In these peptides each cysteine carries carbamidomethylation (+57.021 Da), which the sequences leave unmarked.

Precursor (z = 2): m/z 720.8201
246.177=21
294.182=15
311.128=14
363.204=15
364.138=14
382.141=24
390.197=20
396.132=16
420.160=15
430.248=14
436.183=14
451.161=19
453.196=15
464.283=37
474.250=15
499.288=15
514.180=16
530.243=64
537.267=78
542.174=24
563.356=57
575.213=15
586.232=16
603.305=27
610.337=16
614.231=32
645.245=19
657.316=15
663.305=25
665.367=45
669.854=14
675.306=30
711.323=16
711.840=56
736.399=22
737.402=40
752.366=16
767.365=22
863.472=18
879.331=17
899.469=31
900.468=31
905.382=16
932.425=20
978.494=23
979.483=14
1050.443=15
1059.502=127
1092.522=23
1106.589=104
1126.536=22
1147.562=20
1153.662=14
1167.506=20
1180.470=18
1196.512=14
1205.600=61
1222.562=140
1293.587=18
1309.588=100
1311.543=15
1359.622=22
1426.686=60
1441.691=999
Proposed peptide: MSYCYAKFEGGK (0.99)
Chemical formula: C64H93N15O19S2; Bonds covered: 9 of 11; Source protein: Fibrillin-1 (FBN1, P35555)
What each peak is: {"int. YAK": 363.204, "b(3)-H2O": 364.138, "b(3)": 382.141, "y(4)": 390.197, "a(4)": 514.180, "y(9)^2": 530.243, "y(5)": 537.267, "b(4)": 542.174, "y(6)": 665.367, "y(7)": 736.399, "y(8)": 899.469, "y(8) iso1": 900.468, "y(9)": 1059.502, "b(9)": 1180.470, "y(10)": 1222.562, "y(11)": 1309.588}

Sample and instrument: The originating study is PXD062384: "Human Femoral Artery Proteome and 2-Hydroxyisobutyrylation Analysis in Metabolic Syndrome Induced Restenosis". The sample is from Homo sapiens. For digestion, trypsin was used. For these measurements the instrument was timsTOF Pro. Note that fragments of known charge are reported as if singly charged.